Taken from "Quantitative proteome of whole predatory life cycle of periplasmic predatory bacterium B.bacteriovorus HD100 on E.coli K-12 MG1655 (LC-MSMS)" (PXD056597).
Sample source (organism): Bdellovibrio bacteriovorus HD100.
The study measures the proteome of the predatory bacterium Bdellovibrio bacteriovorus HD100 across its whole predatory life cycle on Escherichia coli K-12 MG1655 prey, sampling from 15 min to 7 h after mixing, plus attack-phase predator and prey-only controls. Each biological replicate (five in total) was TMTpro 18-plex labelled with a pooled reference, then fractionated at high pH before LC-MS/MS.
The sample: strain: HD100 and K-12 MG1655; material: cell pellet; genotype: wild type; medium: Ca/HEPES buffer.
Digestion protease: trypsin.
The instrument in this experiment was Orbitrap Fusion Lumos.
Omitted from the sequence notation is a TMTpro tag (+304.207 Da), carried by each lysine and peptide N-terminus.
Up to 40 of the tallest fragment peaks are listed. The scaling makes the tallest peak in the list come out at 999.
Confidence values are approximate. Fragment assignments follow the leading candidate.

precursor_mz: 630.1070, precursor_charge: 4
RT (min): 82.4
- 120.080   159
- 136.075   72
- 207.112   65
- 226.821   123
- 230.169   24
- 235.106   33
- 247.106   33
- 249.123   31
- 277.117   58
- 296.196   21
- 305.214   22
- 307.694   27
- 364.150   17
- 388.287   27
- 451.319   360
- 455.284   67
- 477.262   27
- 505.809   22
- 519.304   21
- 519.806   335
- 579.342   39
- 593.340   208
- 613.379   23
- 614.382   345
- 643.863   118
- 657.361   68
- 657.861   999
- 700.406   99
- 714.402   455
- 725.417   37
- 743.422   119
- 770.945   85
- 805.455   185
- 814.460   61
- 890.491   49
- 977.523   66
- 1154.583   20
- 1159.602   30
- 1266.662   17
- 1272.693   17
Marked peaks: 451.319 y1 +K | 614.382 y2 +Y | 307.694 y2^2+ | 743.422 y3 +E | 890.491 y4 +F | 977.523 y5 +S | 477.262 b2 +GD | 455.284 b3^2+ +K | 519.806 b4^2+ +E | 593.340 b5^2+ +F | 657.861 b6^2+ +E | 714.402 b7^2+ +I | 770.945 b8^2+ +I | 814.460 b9^2+ +S | 725.417 y3-18 | 805.455 b9-18^2+ | 207.112 int. SF-28 | 235.106 int. SF | 249.123 int. EF-28 | 277.117 int. EF | 364.150 int. SFE | 120.080 F immonium | 136.075 Y immonium | 305.214 whole tag
Best candidate: GDKEFEIISFEYK 0.99
PTMs: only the fixed ones | Molecular formula: C99[13C]21H184N18[15N]6O33 | Precursor error: +0.2 ppm | Explained intensity: 85% | Backbone bonds with an ion: 11 of 12 | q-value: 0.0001 | Taxon: Bdellovibrio bacteriovorus | Order not shown by the fragments: G1-D2